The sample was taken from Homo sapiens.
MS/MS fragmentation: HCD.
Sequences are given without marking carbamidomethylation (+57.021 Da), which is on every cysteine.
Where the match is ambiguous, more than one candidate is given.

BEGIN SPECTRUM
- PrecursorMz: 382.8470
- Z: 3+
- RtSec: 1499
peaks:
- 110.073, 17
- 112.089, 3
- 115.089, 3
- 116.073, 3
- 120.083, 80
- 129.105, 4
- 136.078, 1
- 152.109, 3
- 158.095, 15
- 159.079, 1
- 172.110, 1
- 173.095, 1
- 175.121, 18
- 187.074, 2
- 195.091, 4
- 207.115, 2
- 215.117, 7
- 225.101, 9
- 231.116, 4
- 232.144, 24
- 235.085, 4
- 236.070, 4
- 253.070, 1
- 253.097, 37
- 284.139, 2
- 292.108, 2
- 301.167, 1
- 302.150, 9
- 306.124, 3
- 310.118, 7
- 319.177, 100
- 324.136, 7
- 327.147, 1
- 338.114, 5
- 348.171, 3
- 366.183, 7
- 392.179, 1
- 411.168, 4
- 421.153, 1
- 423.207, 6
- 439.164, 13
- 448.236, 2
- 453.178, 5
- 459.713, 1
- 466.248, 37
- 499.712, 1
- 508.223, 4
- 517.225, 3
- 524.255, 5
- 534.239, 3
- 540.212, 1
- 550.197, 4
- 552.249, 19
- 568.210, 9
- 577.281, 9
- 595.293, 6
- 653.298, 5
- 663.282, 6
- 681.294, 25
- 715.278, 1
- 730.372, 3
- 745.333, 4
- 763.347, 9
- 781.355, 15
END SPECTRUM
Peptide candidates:
* IDHGEEFSGR 0.99
Modifications: none
Chemical formula: C48H71N15O18
Theoretical neutral mass: 1145.5102 Da
Precursor mass error: +7.9 ppm
Backbone bonds with an ion: 9 of 9
Protein's organism: Homo sapiens
Stretches of unproven order: none
Assigned peaks: y1 at 175.121, y2 at 232.144, y3 at 319.177, y4 at 466.248, y5 at 595.293, y7 at 781.355, y8(2+) at 459.713, y9(2+) at 517.225, b3 at 366.183, b4 at 423.207, b5 at 552.249, b6 at 681.294, y1-NH3 at 158.095, y2-NH3 at 215.117, y3-H2O at 301.167, y3-NH3 at 302.150, y4-H2O at 448.236, y5-H2O at 577.281, y7-H2O at 763.347, y9-H2O(2+) at 508.223, b3-H2O at 348.171, b5-H2O at 534.239, b6-H2O at 663.282, a5 at 524.255, a6 at 653.298, internal GE-CO at 159.079, internal GE at 187.074, internal HG at 195.091, internal DH-CO at 225.101, internal DH at 253.097, internal HGE-H2O at 306.124, internal DHG at 310.118, internal HGE at 324.136, internal DHGE at 439.164, internal HGEE at 453.178, immonium H at 110.073, immonium R-NH3 at 112.089, immonium F at 120.083